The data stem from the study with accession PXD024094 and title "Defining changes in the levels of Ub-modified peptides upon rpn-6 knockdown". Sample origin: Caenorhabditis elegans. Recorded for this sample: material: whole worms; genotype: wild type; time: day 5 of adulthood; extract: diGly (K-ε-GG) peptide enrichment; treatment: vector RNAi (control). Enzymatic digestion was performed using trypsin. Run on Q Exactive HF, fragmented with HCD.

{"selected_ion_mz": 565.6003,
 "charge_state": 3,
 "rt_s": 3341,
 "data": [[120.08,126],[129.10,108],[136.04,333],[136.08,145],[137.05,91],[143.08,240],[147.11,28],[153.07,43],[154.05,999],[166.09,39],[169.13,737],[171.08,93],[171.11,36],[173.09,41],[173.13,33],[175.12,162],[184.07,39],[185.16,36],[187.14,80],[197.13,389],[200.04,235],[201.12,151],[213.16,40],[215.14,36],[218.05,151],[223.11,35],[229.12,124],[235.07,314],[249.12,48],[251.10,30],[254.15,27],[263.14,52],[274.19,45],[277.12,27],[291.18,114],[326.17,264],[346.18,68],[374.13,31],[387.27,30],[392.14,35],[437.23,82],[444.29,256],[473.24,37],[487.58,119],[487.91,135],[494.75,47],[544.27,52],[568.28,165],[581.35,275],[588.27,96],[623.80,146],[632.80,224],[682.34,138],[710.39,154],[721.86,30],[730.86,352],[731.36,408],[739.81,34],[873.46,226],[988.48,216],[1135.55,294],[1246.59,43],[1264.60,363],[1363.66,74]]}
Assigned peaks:
* 175.12 = y1
* 274.19 = y2
* 387.27 = y3
* 444.29 = y4
* 581.35 = y5
* 291.18 = y5 2+
* 710.39 = y6
* 873.46 = y7
* 437.23 = y7 2+
* 988.48 = y8
* 494.75 = y8 2+
* 1135.55 = y9
* 568.28 = y9 2+
* 1264.60 = y10
* 632.80 = y10 2+
* 1363.66 = y11
* 682.34 = y11 2+
* 730.86 = y12 2+
* 487.58 = y12 3+
* 235.07 = b2
* 1246.59 = y10-H2O
* 623.80 = y10-H2O 2+
* 721.86 = y12-H2O 2+
* 171.08 = b2-CH4SO
* 544.27 = precursor-CH4SO 3+
* 169.13 = internal PV-CO
* 171.11 = internal GL
* 185.16 = internal LV-CO
* 197.13 = internal PV
* 201.12 = internal VE-CO
* 213.16 = internal LV
* 229.12 = internal VE
* 249.12 = internal EF-CO
* 277.12 = internal EF
* 326.17 = internal PVE
* 374.13 = internal EFD-H2O
* 392.14 = internal EFD
* 473.24 = internal PVEF
* 588.27 = internal PVEFD
* 120.08 = immonium F
* 136.08 = immonium Y
* 487.91 = y12 3+ iso1
* 731.36 = y12 2+ iso1
Best hit: SM(ox)PVEFDYEHGLVR
Confidence: very strong, 99%
Theoretical neutral mass: 1693.7770 Da
Bond coverage: 12 of 13
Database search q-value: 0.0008
Protein: Vitellogenin-6 (vit-6, P18948)
Protein positions: 120-133
Precursor neutral mass: 1693.779 Da